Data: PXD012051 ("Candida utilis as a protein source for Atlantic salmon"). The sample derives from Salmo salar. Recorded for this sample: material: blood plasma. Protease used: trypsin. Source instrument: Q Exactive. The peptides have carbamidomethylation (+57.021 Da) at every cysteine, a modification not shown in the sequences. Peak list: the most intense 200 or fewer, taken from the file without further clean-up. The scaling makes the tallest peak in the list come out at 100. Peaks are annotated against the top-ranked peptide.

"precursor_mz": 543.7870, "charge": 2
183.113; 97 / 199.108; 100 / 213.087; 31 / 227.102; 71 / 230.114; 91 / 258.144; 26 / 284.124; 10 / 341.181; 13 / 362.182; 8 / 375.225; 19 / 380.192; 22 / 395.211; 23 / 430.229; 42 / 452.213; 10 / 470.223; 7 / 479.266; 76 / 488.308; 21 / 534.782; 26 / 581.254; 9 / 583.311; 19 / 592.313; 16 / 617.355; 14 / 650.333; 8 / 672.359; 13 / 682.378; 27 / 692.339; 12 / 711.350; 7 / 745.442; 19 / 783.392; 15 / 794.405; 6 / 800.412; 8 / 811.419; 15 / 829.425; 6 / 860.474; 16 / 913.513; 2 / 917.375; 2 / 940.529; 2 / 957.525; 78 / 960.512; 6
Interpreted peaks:
199.108: a2
213.087: internal PD
227.102: b2
258.144: y2-H2O
341.181: internal PDK
375.225: y3
452.213: b4-H2O
470.223: b4
479.266: y8 2+
488.308: y4
534.782: precursor-H2O 2+
581.254: b5-H2O
583.311: internal PDKEL
617.355: y5
682.378: internal PDKELV
745.442: y6
811.419: b7
860.474: y7
957.525: y8
Top candidate: EPDKELVEK (99%)
Theoretical neutral mass: 1085.5605 Da | Error: -0.9 ppm | Intensity explained: 60% | Bond coverage: 7 of 8 | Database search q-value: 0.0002 | Measured neutral mass: 1085.559 Da | Termini: one end was not made by the enzyme